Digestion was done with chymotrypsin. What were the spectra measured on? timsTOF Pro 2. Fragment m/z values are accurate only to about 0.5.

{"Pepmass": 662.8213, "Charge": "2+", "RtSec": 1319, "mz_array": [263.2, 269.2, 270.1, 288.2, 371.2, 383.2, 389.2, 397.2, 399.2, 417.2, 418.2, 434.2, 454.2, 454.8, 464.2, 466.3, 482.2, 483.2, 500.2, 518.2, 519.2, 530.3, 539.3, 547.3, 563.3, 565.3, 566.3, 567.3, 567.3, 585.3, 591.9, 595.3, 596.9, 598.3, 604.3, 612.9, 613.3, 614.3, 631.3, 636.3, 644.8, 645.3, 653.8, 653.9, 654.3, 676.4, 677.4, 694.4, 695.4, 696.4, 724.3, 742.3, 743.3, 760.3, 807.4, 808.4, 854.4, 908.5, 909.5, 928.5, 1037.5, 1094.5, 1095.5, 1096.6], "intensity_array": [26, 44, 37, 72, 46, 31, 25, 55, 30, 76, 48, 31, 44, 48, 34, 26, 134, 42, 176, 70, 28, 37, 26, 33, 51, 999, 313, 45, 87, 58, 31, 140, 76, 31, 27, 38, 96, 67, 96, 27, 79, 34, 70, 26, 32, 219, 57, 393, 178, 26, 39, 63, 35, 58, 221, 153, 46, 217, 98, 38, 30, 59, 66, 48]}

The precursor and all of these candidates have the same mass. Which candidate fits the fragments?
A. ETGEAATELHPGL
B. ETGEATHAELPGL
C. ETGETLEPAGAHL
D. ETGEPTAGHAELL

Best fit: C
Matches among the b and y ions: 11 for A, 11 for B, 18 for C and 11 for D.

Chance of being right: 99%
Annotated peaks:
- 269.2: y2+
- 288.2: b3+
- 389.2: a4+
- 397.2: y4+
- 399.2: b4-H2O+
- 417.2: b4+
- 454.8: y9++
- 500.2: b5-H2O+
- 518.2: b5+
- 547.3: y6-H2O+
- 565.3: y6+
- 566.3: y6+ M+1
- 598.3: y12++
- 613.3: b6-H2O+
- 631.3: b6+
- 676.4: y7-H2O+
- 677.4: y7-H2O+ M+1
- 694.4: y7+
- 695.4: y7+ M+1
- 742.3: b7-H2O+
- 743.3: b7-H2O+ M+1
- 760.3: b7+
- 807.4: y8+
- 908.5: y9+
- 909.5: y9+ M+1
- 928.5: b9+
- 1037.5: y10+
- 1094.5: y11+